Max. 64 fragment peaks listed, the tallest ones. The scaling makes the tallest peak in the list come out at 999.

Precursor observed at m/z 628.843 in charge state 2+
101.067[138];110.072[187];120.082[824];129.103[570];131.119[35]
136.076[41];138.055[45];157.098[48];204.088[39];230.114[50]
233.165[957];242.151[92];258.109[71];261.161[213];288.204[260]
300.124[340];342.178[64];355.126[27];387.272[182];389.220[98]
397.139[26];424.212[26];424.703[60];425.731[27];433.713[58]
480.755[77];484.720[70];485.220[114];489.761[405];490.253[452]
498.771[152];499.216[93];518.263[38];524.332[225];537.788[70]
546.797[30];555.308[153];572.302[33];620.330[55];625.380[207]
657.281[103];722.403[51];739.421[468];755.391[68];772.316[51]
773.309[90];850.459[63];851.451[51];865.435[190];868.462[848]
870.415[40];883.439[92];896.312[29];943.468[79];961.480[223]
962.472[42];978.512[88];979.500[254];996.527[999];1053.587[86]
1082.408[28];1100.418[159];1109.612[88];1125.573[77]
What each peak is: y2 +RL at 288.204, y3 +V at 387.272, y4 +H at 524.332, y5 +T at 625.380, y6 +N at 739.421, y7 +E at 868.462, y8 +Q at 996.527, y8++ at 498.771, y9 +L at 1109.612, y9++ at 555.308, b2 +FL at 261.161, b3 +Q at 389.220, b4 +E at 518.263, b7 +NTH at 870.415, y6-NH3 at 722.403, y7-H2O at 850.459, y7-H2O++ at 425.731, y8-H2O at 978.512, y8-NH3 at 979.500, y8-H2O++ at 489.761, y8-NH3++ at 490.253, y9-NH3++ at 546.797, a2 at 233.165, parent-NH3++ at 620.330, int QE-CO at 230.114, int LQ at 242.151, int QE at 258.109, H immonium at 110.072, F immonium at 120.082
Match: FLQENTHVRL (confidence 99%)
PTMs: none
Molecular formula: C56H89N17O16
Measured neutral mass: 1255.671 Da
Stretches of unproven order: R9-L10

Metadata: Species: Homo sapiens. Sample details: extract: MHC class I immunoprecipitated peptides. Note that the peptides were measured with no protease digestion. What were the spectra measured on? orbitrap.